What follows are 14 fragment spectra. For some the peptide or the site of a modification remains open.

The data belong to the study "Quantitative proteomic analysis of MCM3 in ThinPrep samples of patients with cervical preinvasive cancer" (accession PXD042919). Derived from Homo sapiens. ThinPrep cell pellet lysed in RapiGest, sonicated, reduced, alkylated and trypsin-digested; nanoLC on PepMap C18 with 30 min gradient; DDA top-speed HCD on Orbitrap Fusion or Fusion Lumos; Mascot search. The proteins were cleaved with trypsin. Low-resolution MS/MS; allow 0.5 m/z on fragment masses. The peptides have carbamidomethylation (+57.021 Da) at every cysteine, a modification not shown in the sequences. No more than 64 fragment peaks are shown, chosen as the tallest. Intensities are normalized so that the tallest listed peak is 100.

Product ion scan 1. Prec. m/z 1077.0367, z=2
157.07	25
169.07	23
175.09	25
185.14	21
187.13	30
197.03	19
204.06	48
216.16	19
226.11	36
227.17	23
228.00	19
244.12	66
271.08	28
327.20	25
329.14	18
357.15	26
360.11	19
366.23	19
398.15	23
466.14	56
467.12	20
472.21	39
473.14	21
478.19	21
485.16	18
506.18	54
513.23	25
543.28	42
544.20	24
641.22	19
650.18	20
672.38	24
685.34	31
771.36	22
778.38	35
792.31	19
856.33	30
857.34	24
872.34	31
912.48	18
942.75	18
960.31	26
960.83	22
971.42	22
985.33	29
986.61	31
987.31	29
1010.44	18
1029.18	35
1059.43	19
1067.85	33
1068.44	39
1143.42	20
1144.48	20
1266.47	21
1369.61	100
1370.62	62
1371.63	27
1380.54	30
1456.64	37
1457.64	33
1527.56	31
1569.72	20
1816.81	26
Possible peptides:
* LGVQDLFNSSKADLSGMSGAR (90%)
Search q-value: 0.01
Order not shown by the fragments: L1-V3, S9-D13, L14-A20
Ions assigned:
175.09  y1
778.38  y8
1266.47  y13
1380.54  y14
1527.56  y15
942.75  y18^2+
398.15  b4
513.23  b5
157.07  y1-H2O
485.16  a5
1067.85  p-H2O^2+

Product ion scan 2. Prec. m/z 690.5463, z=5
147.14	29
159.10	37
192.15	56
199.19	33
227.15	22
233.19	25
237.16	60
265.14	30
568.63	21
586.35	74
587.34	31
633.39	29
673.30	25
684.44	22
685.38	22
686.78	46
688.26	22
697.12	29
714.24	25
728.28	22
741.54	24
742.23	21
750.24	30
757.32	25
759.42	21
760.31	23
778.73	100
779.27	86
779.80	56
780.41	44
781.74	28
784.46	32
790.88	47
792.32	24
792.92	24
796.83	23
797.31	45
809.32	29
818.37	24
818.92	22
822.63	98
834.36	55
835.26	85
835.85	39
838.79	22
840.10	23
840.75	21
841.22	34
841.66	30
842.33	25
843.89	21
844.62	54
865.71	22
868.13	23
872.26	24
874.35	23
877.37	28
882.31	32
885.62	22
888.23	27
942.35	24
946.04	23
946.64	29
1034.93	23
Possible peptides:
* YTGYKGPDAWKIWNVIYEENCFKPQTIK (99%)
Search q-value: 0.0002
Order not shown by the fragments: Y1-T2, G3-D8, A9-K11, V15-K23, P24-I27
Ions assigned:
147.14  y1
586.35  y5
942.35  y15^2+
1034.93  y16^2+
728.28  y17^3+
265.14  b2
882.31  b8
841.22  b14^2+
237.16  a2
159.10  imm. W
587.34  y5 iso1

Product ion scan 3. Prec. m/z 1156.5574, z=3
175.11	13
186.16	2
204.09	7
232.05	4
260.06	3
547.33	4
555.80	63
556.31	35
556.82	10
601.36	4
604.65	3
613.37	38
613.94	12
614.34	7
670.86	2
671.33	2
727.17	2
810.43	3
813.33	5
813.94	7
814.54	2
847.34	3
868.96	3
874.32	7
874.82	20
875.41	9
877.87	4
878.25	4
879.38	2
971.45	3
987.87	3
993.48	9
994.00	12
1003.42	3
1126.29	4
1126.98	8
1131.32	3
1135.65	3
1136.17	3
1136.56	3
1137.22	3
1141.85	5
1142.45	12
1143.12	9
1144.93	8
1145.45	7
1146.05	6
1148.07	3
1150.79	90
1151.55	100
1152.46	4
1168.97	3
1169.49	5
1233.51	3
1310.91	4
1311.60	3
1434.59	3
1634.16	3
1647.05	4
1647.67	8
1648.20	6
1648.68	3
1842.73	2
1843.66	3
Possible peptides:
* CVTEGQGDRQPTVVGEEWVDDHSRETVILR (90%)
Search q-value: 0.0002
Order not shown by the fragments: C1-V2, T3-E4, Q6-D8, P11-E17, W18-V19, H22-E25, T26-L29
Ions assigned:
175.11  y1
601.36  y5
555.80  y9^2+
613.37  y10^2+
670.86  y11^2+
1168.97  y20^2+
874.82  y22^3+
993.48  y26^3+
260.06  b2
547.33  b5
847.34  b8
1003.42  b9
1131.32  b10
1842.73  b17
232.05  a2
1150.79  p-H2O^3+
1843.66  b17 iso1

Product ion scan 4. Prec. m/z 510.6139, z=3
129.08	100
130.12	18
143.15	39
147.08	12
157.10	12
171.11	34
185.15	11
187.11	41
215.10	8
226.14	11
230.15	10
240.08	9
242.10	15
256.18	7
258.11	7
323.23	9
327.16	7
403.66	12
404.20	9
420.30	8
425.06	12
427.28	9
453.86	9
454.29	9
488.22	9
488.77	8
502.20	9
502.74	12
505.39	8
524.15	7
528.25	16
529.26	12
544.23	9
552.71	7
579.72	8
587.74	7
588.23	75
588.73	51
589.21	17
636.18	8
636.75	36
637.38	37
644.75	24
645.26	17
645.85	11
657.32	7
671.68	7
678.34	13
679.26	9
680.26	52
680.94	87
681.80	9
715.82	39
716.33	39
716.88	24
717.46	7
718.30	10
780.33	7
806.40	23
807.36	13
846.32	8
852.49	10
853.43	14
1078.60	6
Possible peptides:
* VAALAEEKSRAQEK (99%)
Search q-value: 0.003
Order not shown by the fragments: S9-R10, Q12-E13
Ions assigned:
147.08  y1
404.20  y3
718.30  y6
846.32  y7
488.22  y8^2+
552.71  y9^2+
588.23  y10^2+
644.75  y11^2+
680.26  y12^2+
454.29  y12^3+
715.82  y13^2+
171.11  b2
242.10  b3
528.25  b10^2+
129.08  y1-H2O
258.11  y2-H2O
143.15  a2
327.16  a4

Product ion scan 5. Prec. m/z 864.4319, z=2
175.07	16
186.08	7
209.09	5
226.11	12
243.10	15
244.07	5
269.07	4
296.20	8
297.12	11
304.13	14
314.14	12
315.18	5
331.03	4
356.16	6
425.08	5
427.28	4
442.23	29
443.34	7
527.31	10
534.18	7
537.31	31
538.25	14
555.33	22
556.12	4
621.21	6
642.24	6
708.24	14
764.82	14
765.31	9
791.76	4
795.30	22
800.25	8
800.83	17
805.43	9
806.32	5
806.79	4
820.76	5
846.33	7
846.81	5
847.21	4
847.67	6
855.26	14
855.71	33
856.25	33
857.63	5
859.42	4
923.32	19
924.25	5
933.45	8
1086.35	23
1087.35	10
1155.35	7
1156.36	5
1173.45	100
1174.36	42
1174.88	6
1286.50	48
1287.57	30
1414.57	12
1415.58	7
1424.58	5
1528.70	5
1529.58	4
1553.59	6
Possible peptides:
* KANKISYQSSSTEER (99%)
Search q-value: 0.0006
Order not shown by the fragments: T12-E13
Ions assigned:
175.07  y1
304.13  y2
534.18  y4
621.21  y5
708.24  y6
795.30  y7
923.32  y8
1086.35  y9
1173.45  y10
1286.50  y11
1414.57  y12
1528.70  y13
764.82  y13^2+
800.83  y14^2+
314.14  b3
442.23  b4
555.33  b5
642.24  b6
805.43  b7
933.45  b8
1424.58  b13
1553.59  b14
1155.35  y10-H2O
296.20  b3-H2O
297.12  b3-NH3
425.08  b4-NH3
537.31  b5-H2O
527.31  a5
855.71  p-H2O^2+
856.25  p-NH3^2+
443.34  b4 iso1
806.32  b7 iso1
924.25  y8 iso1
1087.35  y9 iso1
1174.36  y10 iso1
1287.57  y11 iso1
1415.58  y12 iso1
1529.58  y13 iso1

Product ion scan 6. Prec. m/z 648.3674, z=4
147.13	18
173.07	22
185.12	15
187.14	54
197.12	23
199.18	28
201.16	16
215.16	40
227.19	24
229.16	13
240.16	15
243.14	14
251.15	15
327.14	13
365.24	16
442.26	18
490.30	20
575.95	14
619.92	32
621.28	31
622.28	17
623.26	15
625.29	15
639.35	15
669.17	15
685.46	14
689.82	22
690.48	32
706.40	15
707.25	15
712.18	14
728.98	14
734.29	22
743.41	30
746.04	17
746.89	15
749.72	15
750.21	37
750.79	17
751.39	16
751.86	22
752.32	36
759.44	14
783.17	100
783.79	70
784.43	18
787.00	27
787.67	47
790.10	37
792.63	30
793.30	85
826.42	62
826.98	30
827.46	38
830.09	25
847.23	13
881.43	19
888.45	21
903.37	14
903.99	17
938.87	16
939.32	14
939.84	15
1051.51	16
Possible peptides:
* LTELEKALNSIIDVYHKYSLIK (99%)
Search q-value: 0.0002
Order not shown by the fragments: L4-K6, S10-I11, I12-D13, H16-I21
Ions assigned:
147.13  y1
888.45  y7
1051.51  y8
575.95  y9^2+
689.82  y11^2+
790.10  y13^2+
847.23  y14^2+
903.99  y15^2+
939.32  y16^2+
750.21  y19^3+
826.42  y21^3+
215.16  b2
243.14  y2-NH3
442.26  y4-H2O
197.12  b2-H2O
881.43  b8-NH3
187.14  a2
712.18  b13-H2O^2+ or y18^3+

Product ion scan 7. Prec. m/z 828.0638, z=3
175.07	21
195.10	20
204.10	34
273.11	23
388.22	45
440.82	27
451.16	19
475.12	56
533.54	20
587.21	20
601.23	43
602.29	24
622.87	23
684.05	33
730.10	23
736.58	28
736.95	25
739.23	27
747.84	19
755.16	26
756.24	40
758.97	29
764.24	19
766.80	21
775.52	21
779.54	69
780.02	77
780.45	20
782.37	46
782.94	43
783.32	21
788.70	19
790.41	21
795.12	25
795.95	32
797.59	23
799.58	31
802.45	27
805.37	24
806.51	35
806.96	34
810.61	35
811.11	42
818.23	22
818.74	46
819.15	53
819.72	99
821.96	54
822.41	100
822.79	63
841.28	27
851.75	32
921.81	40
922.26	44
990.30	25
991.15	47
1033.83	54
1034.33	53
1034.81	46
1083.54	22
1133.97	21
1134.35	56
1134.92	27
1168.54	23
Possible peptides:
* SQTVSHGGAREQGQTQTQPGSGQR (90%)
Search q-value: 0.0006
Order not shown by the fragments: S1-Q2, S5-H6, G7-Q12, G13-Q18, P19-Q23
Ions assigned:
175.07  y1
601.23  y6
622.87  y12^2+
922.26  y18^2+
1033.83  y20^2+
1083.54  y21^2+
1134.35  y22^2+
990.30  b19^2+ or y19^2+
822.41  p-H2O^3+

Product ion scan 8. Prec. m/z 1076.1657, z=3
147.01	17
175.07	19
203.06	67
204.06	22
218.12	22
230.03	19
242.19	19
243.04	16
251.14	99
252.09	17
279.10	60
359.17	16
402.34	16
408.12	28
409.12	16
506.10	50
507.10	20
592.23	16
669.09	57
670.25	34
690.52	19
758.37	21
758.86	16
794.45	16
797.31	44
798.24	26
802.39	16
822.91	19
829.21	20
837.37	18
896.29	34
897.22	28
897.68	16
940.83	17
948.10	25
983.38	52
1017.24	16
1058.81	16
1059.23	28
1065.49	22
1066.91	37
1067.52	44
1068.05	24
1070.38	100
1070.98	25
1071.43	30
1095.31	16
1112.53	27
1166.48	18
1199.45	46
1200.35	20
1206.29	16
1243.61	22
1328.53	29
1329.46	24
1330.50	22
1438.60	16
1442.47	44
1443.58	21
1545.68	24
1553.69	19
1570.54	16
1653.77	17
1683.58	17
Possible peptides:
* FMETTMNKKGDFLLQNEESSVQYCQAK (99%)
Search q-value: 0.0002
Order not shown by the fragments: F1-M2, T4-M6, N7-K9, G10-L13, C24-Q25
Ions assigned:
147.01  y1
218.12  y2
506.10  y4
669.09  y5
797.31  y6
896.29  y7
1070.38  y9
1199.45  y10
1328.53  y11
1442.47  y12
1570.54  y13
1683.58  y14
1058.81  y18^2+
1243.61  y21^2+
279.10  b2
408.12  b3
1166.48  b20^2+
592.23  b5-H2O
251.14  a2
940.83  b16-H2O^2+ or y24^3+
983.38  y8 or b8
507.10  y4 iso1
798.24  y6 iso1
1200.35  y10 iso1
1329.46  y11 iso1
1443.58  y12 iso1

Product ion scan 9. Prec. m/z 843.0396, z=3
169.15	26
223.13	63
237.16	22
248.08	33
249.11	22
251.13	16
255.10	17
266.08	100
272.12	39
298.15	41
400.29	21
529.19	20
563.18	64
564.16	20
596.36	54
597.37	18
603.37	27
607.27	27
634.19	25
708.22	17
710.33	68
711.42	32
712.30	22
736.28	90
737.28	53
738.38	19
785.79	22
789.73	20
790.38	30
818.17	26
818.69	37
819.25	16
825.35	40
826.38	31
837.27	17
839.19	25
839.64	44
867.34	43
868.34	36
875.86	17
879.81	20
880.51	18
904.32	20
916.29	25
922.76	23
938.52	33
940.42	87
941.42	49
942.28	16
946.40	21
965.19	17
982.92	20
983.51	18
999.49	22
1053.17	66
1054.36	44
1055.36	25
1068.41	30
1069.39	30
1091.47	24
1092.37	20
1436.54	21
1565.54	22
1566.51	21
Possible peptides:
* SYSCQVTHEGSTVEKTVAPAECS (90%)
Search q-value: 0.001
Order not shown by the fragments: S1-Y2, S3-V13, K15-V17, P19-E21, C22-S23
Ions assigned:
266.08  y2
563.18  y5
634.19  y6
1091.47  y10
251.13  b2
1436.54  b13
1565.54  b14
982.92  b18^2+
708.22  b6-NH3
946.40  b8-NH3
938.52  b17-H2O^2+
223.13  a2
837.27  p-H2O^3+
564.16  y5 iso1
1566.51  b14 iso1

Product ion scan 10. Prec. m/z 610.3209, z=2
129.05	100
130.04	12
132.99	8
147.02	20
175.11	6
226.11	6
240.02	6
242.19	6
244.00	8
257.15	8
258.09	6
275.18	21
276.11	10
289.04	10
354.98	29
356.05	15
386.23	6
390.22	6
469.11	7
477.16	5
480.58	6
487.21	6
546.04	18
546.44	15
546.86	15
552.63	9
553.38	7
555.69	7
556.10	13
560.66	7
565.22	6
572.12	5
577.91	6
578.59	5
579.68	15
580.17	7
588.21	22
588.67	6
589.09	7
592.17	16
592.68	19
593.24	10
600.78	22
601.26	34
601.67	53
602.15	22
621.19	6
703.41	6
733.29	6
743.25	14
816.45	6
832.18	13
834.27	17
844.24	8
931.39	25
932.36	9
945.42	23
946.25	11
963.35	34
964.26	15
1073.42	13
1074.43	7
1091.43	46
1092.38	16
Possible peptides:
* KCSTPEEIKK (98%)
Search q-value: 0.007
Order not shown by the fragments: P5-E7
Ions assigned:
147.02  y1
275.18  y2
743.25  y6
844.24  y7
931.39  y8
1091.43  y9
546.44  y9^2+
289.04  b2
477.16  b4
832.18  b7
945.42  b8
1073.42  b9
129.05  y1-H2O
257.15  y2-H2O
556.10  b5-H2O
601.26  p-H2O^2+
932.36  y8 iso1
946.25  b8 iso1
1092.38  y9 iso1

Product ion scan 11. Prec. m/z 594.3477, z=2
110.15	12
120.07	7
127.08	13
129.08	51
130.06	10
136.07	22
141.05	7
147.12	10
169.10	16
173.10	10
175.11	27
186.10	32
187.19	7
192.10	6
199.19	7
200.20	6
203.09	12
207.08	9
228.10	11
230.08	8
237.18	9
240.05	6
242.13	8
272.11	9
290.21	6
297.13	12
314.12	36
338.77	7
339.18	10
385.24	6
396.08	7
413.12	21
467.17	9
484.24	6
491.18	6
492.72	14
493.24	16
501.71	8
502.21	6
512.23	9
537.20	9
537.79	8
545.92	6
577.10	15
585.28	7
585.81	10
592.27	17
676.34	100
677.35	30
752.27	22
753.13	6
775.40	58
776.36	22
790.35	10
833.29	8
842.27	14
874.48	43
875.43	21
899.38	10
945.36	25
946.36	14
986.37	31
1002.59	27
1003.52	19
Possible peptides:
* GQQVVPLKYR (90%)
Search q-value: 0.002
Order not shown by the fragments: G1-Q2, P6-Y9
Ions assigned:
175.11  y1
676.34  y5
338.77  y5^2+
775.40  y6
874.48  y7
1002.59  y8
501.71  y8^2+
186.10  b2
314.12  b3
413.12  b4
512.23  b5
169.10  b2-NH3
297.13  b3-NH3
396.08  b4-NH3
592.27  b6-NH3
385.24  a4
484.24  a5
585.28  p-H2O^2+
136.07  imm. Y
677.35  y5 iso1
776.36  y6 iso1
875.43  y7 iso1
1003.52  y8 iso1

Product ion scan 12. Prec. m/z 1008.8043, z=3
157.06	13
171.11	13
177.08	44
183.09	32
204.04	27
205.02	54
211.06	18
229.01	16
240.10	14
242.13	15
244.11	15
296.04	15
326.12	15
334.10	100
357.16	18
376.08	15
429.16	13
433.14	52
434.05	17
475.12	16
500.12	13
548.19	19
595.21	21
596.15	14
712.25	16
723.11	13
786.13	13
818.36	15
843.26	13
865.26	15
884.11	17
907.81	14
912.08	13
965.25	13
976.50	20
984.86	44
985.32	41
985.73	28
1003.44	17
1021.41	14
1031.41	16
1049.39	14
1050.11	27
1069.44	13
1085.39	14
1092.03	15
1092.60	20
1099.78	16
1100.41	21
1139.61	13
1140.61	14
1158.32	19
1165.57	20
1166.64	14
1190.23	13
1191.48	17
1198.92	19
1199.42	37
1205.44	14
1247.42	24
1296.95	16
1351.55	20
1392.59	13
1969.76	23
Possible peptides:
* GFEVVYMTEPIDEYCVQQLKEFDGK (99%)
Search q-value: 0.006
Order not shown by the fragments: G1-F2, P10-Y14, Q18-K20, E21-D23, G24-K25
Ions assigned:
204.04  y2
595.21  y5
1092.60  y9
1191.48  y10
1351.55  y11
984.86  y16^2+
1049.39  y17^2+
1100.41  y18^2+
1165.57  y19^2+
1247.42  y20^2+
1296.95  y21^2+
205.02  b2
334.10  b3
433.14  b4
1031.41  b17^2+
818.36  y7-H2O
177.08  a2
434.05  b4 iso1

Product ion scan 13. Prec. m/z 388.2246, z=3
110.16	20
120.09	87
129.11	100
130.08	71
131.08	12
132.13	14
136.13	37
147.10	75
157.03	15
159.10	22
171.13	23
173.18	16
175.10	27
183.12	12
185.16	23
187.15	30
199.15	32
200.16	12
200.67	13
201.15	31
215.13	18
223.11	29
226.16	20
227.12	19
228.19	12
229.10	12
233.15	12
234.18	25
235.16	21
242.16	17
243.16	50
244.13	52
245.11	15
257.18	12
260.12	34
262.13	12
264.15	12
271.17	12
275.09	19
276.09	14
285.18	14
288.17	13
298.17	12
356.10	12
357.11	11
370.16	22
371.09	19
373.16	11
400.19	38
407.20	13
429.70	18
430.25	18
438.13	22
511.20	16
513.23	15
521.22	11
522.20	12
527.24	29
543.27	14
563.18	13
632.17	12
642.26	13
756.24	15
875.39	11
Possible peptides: unknown

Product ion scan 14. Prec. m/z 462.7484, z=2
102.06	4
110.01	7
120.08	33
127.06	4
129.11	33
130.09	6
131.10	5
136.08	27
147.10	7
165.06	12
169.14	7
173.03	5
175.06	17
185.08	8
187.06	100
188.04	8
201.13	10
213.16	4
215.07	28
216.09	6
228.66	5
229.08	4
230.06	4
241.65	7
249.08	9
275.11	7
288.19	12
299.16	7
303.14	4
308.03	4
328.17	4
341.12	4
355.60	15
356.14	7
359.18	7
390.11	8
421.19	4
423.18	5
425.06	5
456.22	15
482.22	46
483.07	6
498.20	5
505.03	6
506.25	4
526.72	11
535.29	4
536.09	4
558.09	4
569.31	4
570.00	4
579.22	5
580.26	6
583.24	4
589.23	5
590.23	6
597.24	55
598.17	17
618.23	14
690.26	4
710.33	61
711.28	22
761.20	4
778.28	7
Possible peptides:
* DVLDGHLR (95%)
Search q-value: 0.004
Order not shown by the fragments: D1-V2, G5-H6
Ions assigned:
175.06  y1
288.19  y2
482.22  y4
597.24  y5
299.16  y5^2+
710.33  y6
355.60  y6^2+
215.07  b2
328.17  b3
579.22  y5-H2O
580.26  y5-NH3
187.06  a2
110.01  imm. H
483.07  y4 iso1
598.17  y5 iso1
711.28  y6 iso1